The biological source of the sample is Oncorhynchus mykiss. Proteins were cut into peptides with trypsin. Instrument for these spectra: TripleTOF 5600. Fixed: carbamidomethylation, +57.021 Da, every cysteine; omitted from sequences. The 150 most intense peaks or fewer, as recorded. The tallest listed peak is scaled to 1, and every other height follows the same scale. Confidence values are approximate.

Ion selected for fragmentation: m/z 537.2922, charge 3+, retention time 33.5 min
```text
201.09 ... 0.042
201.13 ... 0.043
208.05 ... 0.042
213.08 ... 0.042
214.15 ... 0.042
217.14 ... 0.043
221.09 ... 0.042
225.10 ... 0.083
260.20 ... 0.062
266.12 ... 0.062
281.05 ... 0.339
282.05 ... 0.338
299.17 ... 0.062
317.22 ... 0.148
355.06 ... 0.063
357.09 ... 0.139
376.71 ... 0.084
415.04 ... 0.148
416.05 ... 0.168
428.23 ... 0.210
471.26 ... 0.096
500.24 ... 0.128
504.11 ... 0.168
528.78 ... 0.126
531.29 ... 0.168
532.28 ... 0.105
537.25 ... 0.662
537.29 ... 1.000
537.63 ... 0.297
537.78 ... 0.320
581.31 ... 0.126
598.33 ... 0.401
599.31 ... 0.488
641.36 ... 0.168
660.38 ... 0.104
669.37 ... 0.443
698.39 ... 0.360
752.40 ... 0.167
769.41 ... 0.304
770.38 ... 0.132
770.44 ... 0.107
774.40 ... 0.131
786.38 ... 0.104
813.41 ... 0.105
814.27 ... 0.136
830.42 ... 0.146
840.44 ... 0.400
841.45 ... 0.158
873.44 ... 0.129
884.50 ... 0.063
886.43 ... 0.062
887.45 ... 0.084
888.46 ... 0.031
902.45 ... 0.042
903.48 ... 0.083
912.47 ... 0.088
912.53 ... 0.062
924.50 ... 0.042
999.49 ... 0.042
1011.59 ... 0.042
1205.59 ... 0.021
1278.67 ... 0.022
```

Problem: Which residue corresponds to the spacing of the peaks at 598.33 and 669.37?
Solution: Here the gap is 71.04, a match for alanine (A) with its residue mass of 71.04.

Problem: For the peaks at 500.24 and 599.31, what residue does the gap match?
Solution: The interval measures 99.07 and matches valine (V), residue mass 99.07.

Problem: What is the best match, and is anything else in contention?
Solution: RAAELGATAAVVESHK
Match confidence: 0.99

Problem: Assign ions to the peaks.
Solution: parent^3 = 537.29; y5 = 599.31; b7 = 669.37; b6 = 598.33; y8 = 840.44; y6 = 698.39; y7 = 769.41; parent^3 iso1 = 537.63; b4 = 428.23; parent-18^3 = 531.29; b8-18 = 752.40; y8 iso1 = 841.45; y4 = 500.24; b6-17 = 581.31; y9^2 = 471.26; b10 = 912.47; b8-18^2 = 376.71; a10 = 884.50; y9-17 = 924.50

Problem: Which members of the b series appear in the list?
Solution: b4, b6, b7 and b10.

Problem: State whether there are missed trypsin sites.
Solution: Uncut after R1; total 1.

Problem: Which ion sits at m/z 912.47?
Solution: m/z 912.47 is assigned as b10, that is, the first 10 residues (RAAELGATAA), charge 1+.